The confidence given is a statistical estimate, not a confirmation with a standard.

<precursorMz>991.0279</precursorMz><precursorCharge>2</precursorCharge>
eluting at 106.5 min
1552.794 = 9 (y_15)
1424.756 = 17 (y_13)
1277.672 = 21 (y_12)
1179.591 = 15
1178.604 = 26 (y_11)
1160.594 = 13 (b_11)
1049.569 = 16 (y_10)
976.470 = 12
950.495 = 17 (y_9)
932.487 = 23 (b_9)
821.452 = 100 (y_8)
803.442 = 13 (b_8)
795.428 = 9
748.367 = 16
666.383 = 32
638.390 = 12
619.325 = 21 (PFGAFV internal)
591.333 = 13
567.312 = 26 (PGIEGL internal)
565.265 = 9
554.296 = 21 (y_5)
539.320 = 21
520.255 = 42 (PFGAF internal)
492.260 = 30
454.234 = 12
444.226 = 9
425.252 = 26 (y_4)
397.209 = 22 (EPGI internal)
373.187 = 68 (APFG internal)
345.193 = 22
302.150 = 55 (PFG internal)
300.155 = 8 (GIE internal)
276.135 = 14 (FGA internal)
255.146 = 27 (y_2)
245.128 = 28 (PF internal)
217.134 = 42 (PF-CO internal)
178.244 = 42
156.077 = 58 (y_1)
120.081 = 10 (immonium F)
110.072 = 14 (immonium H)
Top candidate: LAPFGAFVEVEPGIEGLVH (secure, 99%)
Mods: none
Elemental formula: C94H141N21O26
Calculated mass: 1980.0357 Da
Cleavage: one end was not made by the enzyme
Order not fixed by the main ion series: L1-F4, G5-A6, P12-I14, G16-L17

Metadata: Sample origin: Moorella thermoacetica ATCC 39073. The digest was prepared with trypsin. Acquisition details: instrument Orbitrap Fusion Lumos, fragmentation HCD.